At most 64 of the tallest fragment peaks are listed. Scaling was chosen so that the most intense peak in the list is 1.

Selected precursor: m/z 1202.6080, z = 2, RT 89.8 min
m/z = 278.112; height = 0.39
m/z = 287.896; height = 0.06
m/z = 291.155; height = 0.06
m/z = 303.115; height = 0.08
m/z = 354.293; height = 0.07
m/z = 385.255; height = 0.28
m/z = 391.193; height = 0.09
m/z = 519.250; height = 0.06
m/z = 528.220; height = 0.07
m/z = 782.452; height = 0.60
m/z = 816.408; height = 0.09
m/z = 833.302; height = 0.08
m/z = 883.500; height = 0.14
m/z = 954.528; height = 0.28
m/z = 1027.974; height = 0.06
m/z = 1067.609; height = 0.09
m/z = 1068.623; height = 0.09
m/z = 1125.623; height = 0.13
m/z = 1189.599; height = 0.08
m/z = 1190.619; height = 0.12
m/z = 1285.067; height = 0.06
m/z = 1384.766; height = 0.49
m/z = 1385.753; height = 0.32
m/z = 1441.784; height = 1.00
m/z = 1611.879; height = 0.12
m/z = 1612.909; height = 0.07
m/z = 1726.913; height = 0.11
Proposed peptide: YNIQC(+57.02)NGIGPGYIATPQTAPLR
Confidence in the match: 0.70
Competing matches: YNIQC(+57.02)NGLGPGYIATPQTAPLR (0.30)
The sequence fits with Ile and with Leu.
Assignments, assuming the first:
m/z = 278.112; height = 0.39; assignment = b2
m/z = 287.896; height = 0.06; assignment = ?
m/z = 291.155; height = 0.06; assignment = ?
m/z = 303.115; height = 0.08; assignment = ?
m/z = 354.293; height = 0.07; assignment = ?
m/z = 385.255; height = 0.28; assignment = y3
m/z = 391.193; height = 0.09; assignment = b3
m/z = 519.250; height = 0.06; assignment = b4
m/z = 528.220; height = 0.07; assignment = ?
m/z = 782.452; height = 0.60; assignment = y7
m/z = 816.408; height = 0.09; assignment = ?
m/z = 833.302; height = 0.08; assignment = ?
m/z = 883.500; height = 0.14; assignment = y8
m/z = 954.528; height = 0.28; assignment = y9
m/z = 1027.974; height = 0.06; assignment = ?
m/z = 1067.609; height = 0.09; assignment = y10
m/z = 1068.623; height = 0.09; assignment = ?
m/z = 1125.623; height = 0.13; assignment = ?
m/z = 1189.599; height = 0.08; assignment = ?
m/z = 1190.619; height = 0.12; assignment = ?
m/z = 1285.067; height = 0.06; assignment = ?
m/z = 1384.766; height = 0.49; assignment = y13
m/z = 1385.753; height = 0.32; assignment = ?
m/z = 1441.784; height = 1.00; assignment = y14
m/z = 1611.879; height = 0.12; assignment = y16
m/z = 1612.909; height = 0.07; assignment = ?
m/z = 1726.913; height = 0.11; assignment = ?

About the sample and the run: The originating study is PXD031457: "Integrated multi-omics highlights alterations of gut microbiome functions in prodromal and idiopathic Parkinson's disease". The sample: organism: human gut metagenome; material: feces. Proteolysis was carried out with trypsin. Note that the instrument was Q Exactive HF.